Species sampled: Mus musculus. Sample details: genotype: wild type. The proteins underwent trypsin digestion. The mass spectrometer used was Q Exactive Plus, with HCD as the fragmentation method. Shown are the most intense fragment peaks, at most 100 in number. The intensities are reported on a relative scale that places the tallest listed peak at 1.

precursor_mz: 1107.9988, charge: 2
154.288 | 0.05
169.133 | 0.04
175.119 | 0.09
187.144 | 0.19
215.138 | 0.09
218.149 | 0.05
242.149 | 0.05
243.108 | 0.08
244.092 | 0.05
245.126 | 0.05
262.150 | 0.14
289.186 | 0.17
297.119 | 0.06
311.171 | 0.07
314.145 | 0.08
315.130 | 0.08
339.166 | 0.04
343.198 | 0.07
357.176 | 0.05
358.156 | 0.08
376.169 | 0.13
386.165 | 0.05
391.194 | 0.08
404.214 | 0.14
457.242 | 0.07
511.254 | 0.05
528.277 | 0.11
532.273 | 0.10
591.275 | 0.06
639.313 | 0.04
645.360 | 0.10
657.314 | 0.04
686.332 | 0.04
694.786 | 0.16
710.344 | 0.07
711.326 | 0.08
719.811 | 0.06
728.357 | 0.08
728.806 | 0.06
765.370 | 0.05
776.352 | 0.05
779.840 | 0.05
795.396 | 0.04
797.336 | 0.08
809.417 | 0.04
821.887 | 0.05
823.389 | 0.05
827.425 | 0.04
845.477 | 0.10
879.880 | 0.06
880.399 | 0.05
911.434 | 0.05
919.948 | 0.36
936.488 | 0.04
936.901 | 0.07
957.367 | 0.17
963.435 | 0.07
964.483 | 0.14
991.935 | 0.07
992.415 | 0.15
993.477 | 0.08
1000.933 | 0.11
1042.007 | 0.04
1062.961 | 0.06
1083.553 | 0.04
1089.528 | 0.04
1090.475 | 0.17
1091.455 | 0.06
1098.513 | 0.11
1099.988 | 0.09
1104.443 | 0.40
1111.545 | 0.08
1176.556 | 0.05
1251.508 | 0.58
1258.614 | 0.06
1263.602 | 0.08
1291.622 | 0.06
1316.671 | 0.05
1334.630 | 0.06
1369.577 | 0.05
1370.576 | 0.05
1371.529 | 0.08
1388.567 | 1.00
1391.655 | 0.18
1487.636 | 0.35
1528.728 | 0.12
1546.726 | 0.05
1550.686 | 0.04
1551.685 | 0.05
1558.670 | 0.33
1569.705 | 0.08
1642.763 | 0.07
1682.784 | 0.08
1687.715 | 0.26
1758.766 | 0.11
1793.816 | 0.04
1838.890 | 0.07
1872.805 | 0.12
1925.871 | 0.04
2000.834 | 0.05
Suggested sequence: TIQNAEAVHFFC[+57.0215]NYEESR, secure, 99%
PTMs: carbamidomethylation on C12
Chemical formula: C96H139N27O32S
Monoisotopic mass: 2213.9800 Da
Mass error: +1.4 ppm
Matched intensity: 61%
Backbone bonds with an ion: 14 of 17
Protein: 4-aminobutyrate aminotransferase, mitochondrial (Abat, P61922)
Protein positions: 64-81
Peptide ends: one end was not made by the enzyme
Annotation:
175.119: y1
187.144: a2
215.138: b2
242.149: internal IQ
243.108: internal QN
245.126: y2-NH3
262.150: y2
297.119: internal NAE-H2O
314.145: internal QNA
315.130: internal NAE
343.198: b3
386.165: internal NAEA
391.194: y3
457.242: b4
511.254: b5-NH3
528.277: b5
639.313: b6-H2O
657.314: b6
694.786: y10(2+)
710.344: b7-H2O
711.326: b7-NH3
728.357: b7
779.840: y12(2+)
797.336: y6
809.417: b8-H2O
827.425: b8
879.880: y14(2+)
936.488: a9
936.901: y15(2+)
957.367: y7
964.483: b9
991.935: y16-H2O(2+)
992.415: y16-NH3(2+)
1000.933: y16(2+)
1083.553: a10
1104.443: y8
1111.545: b10
1251.508: y9
1258.614: b11
1371.529: y10-NH3
1388.567: y10
1487.636: y11
1558.670: y12
1687.715: y13
1758.766: y14
1872.805: y15
2000.834: y16